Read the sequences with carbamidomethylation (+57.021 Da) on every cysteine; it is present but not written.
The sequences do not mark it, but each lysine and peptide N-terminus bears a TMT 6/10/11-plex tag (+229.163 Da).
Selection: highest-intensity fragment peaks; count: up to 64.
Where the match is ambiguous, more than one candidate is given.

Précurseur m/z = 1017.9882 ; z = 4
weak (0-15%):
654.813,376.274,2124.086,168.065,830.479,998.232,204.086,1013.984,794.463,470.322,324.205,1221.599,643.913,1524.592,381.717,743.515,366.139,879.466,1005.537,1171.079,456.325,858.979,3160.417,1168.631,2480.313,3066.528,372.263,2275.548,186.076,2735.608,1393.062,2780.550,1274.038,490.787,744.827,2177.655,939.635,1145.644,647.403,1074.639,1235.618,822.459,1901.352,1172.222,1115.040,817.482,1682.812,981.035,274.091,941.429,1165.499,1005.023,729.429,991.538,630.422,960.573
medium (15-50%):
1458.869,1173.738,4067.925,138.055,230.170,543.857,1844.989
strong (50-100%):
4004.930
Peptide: GVKPVFSIGDEEEYDTDEIDSSSM[+15.9949]SDDDRK
Certainty: high, 90%
Precursor mass error: -0.3 ppm
Share of listed intensity explained: 33%
Backbone bonds with an ion: 13 of 29
Observed mass: 4067.924 Da
Residues the ladder does not order: G1-K3, P4-V5, G9-D10, E13-Y14, T16-D26, D28-R29
Peak identities:
376.274  y1
647.403  y3
324.205  y3++
381.717  y4++
743.515  b3
372.263  b3++
939.635  b5
470.322  b5++
543.857  b6++
1173.738  b7
643.913  b8++
1458.869  b10
794.463  b11++
858.979  b12++
1005.023  b14++
2124.086  b15
230.170  intact tag

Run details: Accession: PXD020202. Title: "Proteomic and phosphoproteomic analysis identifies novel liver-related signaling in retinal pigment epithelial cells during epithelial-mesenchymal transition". The biological material was derived from Homo sapiens. Experimental condition: strain: hiPSC-derived retinal pigment epithelium (from IMR-90 fibroblast iPSCs); material: cells. Cleavage enzyme: trypsin. Spectra from Q Exactive. The software merged each recognised isotope cluster into one peak at charge 1.